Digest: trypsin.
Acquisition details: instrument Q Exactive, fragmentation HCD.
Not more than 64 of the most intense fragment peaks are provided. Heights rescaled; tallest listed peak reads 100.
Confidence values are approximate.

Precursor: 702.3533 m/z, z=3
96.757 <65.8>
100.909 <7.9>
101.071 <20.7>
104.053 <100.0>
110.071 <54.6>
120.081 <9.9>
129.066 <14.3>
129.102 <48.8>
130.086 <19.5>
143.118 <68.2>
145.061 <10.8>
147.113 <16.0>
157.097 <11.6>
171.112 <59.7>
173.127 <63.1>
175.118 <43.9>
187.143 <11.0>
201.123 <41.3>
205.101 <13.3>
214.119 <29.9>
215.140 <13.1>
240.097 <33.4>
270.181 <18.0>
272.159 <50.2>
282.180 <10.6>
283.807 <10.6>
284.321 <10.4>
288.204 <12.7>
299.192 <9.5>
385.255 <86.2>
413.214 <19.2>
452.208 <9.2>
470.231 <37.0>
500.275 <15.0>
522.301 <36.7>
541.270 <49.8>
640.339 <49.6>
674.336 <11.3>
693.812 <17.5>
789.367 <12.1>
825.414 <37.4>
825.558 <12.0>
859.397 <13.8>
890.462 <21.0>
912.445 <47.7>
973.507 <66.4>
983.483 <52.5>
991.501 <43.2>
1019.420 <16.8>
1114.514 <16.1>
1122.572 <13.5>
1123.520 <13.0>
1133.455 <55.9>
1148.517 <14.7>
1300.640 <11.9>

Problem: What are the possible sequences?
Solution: SLAIHPDGVTMASGQVAGHEK (confidence 0.99)

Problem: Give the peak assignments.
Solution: imm Q at 101.07, imm M at 104.05, imm H at 110.07, internal AG at 129.07, y1-H2O at 129.10, y1-NH3 at 130.09, internal VA-CO at 143.12, internal SG at 145.06, y1 at 147.11, internal GV at 157.10, internal VA at 171.11, a2 at 173.13, b2 at 201.12, b3 at 272.16, y3 at 413.21, y4 at 470.23, b5 at 522.30, y5 at 541.27, y6 at 640.34, y8 at 825.41, b9 at 890.46, y9 at 912.45, b10-H2O at 973.51, y10 at 983.48, b10 at 991.50, y11 at 1114.51, b11 at 1122.57

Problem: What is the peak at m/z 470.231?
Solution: At m/z 470.231 the ion is y4, which denotes the last 4 residues (GHEK), charge 1+.

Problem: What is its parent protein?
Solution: Uncharacterized protein (TRIADDRAFT_63428, B3SAR2, Trichoplax adhaerens), residues 183 to 203.

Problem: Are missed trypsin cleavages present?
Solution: None present.